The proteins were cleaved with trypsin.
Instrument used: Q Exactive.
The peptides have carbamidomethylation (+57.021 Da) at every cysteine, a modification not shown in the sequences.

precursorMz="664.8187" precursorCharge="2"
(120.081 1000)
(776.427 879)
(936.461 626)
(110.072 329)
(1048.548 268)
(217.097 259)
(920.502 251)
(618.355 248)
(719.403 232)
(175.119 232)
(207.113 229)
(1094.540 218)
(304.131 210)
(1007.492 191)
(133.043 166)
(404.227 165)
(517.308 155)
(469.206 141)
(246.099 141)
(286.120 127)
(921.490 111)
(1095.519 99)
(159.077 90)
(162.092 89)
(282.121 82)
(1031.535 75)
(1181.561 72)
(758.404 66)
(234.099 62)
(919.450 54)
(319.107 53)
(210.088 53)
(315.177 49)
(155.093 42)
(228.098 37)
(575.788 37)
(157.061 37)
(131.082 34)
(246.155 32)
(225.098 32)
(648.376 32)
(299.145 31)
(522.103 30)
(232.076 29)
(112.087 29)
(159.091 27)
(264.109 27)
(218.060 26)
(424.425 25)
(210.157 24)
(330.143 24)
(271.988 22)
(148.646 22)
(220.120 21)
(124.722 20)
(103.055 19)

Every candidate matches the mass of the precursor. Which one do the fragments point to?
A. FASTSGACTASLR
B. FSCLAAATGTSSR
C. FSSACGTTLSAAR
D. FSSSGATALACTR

Option C. Series b and y, matched ions: 2 for A, 3 for B, 11 for C and 4 for D.

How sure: 0.99
Marked peaks: Imm-R-NH3 = 112.09; Imm-F = 120.08; int SA-CO = 131.08; Imm-C(cam) = 133.04; int SA = 159.08; y1 = 175.12; a2 = 207.11; b2-H2O = 217.10; int CG = 218.06; int AC = 232.08; y2 = 246.16; b3-H2O = 304.13; int SAC = 319.11; y4 = 404.23; y5 = 517.31; y6 = 618.36; y7 = 719.40; y8-H2O = 758.40; y8 = 776.43; y9 = 936.46; y10 = 1007.49; y11 = 1094.54; y12 = 1181.56